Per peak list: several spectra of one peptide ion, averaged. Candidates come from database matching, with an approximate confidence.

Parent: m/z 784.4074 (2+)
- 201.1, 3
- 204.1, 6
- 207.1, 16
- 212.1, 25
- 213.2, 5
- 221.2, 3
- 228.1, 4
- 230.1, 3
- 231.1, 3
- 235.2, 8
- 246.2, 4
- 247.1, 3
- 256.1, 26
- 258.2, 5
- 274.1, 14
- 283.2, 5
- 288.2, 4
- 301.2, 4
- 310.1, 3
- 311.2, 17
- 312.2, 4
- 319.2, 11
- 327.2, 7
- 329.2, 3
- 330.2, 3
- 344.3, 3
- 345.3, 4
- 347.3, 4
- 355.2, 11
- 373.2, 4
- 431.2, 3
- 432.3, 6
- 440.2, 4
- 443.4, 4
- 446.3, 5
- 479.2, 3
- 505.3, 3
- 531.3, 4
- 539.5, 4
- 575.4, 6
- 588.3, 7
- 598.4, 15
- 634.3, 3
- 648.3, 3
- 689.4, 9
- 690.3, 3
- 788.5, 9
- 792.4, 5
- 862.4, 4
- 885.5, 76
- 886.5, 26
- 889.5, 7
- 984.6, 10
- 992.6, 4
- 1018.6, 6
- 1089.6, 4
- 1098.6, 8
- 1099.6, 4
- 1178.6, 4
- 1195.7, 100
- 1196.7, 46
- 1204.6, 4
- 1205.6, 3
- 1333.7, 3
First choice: N(deam)GTVPNVPNVEVTAR
Posterior probability: 98%
Modified residues: deamidation on N1
Elemental formula: C66H110N20O24
Bonds covered: 9 of 14
Source protein: Uncharacterized protein YbjD (ybjD, P75828)
Taxon: Escherichia coli
Matched peaks:
ion	m/z
y11	1195.7
y8	885.5
y11 isotope	1196.7
y8 isotope	886.5
b3-18	256.1
y11^2+	598.4
b3	274.1
b4-18	355.2
y9	984.6
y13-18^2+	689.4
y7	788.5
y10	1098.6
y5	575.4
y4	446.3
y11-17	1178.6
a4	345.3
y2-18	228.1
y8^2+	443.4
b12-17	1204.6
y3	347.3
y10 isotope	1099.6
b4	373.2
y3-18	329.2
b12-17 isotope	1205.6

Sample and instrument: The biological source of the sample is Escherichia coli. The data were collected using HCD fragmentation. The fragment scans are low resolution (about ±0.5 m/z).